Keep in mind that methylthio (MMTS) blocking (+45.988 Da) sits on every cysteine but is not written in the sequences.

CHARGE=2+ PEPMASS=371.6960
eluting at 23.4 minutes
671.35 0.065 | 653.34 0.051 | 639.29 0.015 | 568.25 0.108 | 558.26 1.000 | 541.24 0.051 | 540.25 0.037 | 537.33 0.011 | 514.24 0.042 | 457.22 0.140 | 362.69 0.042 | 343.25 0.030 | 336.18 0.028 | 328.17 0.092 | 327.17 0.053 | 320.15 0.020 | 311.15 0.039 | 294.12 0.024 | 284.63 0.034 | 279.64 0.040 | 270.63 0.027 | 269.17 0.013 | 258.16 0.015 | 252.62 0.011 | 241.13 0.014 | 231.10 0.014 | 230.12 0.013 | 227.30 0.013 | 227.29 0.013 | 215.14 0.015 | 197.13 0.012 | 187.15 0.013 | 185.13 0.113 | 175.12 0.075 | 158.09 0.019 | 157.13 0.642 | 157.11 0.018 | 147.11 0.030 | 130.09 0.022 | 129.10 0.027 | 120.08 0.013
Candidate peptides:
  ALPDGNR	75%
  other	25%
Observed mass: 741.377 Da
What each peak is:
m/z 157.11: y_1-H2O
m/z 157.13: a_2
m/z 158.09: y_1-NH3
m/z 175.12: y_1
m/z 185.13: b_2
m/z 270.63: y_5-H2O^2
m/z 279.64: y_5^2
m/z 327.17: y_6-H2O^2
m/z 328.17: y_3-H2O
m/z 336.18: y_6^2
m/z 362.69: prec-H2O^2
m/z 540.25: y_5-H2O
m/z 541.24: y_5-NH3
m/z 558.26: y_5
m/z 653.34: y_6-H2O
m/z 671.35: y_6

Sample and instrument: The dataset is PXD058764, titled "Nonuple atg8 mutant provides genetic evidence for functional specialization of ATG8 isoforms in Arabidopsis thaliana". The sample was prepared from Arabidopsis thaliana. Sample details: strain: Col-0; material: seedlings, 7-day-old; extract: streptavidin pull-down of biotinylated proteins, on-bead trypsin digest. Digestion was done with trypsin. The spectra come from Orbitrap Exploris 480, and fragmentation was by HCD.